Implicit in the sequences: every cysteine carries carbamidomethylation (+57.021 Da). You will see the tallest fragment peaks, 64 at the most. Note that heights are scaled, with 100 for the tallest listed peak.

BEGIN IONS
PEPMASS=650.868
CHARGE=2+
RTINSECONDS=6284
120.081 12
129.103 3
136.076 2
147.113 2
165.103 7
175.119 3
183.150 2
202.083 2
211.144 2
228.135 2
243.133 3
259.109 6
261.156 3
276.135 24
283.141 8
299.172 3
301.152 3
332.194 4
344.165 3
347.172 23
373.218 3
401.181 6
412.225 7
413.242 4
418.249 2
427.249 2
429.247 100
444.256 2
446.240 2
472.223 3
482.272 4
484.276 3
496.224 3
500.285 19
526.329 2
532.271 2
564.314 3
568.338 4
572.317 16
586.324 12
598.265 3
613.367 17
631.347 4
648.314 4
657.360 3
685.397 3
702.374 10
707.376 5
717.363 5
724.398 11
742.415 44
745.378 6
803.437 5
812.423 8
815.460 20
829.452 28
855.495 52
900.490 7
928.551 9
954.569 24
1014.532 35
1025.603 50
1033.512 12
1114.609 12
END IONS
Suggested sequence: FQAVIELAPGQK [confident, 99%]
Mods: none | Formula: C60H97N15O17 | Monoisotopic mass: 1299.7187 Da | Bond coverage: 9 of 11 | From protein: Emp24/gp25L/p24 family protein (BN1205_083560, B6KKN2) | Protein positions: 47-58 | Cleavage: one end was not made by the enzyme
Assigned peaks: 120.081 = F immonium, 129.103 = y(1)-18, 147.113 = y(1), 243.133 = IE internal, 259.109 = b(2)-17, 276.135 = b(2), 283.141 = PGQ internal, 299.172 = QAV internal, 332.194 = y(3), 347.172 = b(3), 412.225 = y(4)-17, 413.242 = AVIE internal, 418.249 = a(4), 429.247 = y(4), 446.240 = b(4), 500.285 = y(5), 613.367 = y(6), 724.398 = y(7)-18, 742.415 = y(7), 855.495 = y(8), 954.569 = y(9), 1025.603 = y(10)

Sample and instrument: Species in the dataset: Homo sapiens and Toxoplasma gondii RH. The sample: strain: RH AP2XII-1 mAID / AP2XI-2 mAID; material: infected human foreskin fibroblast cells; genotype: AP2XII-1 and AP2XI-2 conditional double knockdown (auxin-inducible degron); treatment: indole-3-acetic acid (AP2 depletion); time: 48 h; medium: DMEM with 10% fetal bovine serum. Digestion of the proteins employed trypsin. What were the spectra measured on? Q Exactive HF.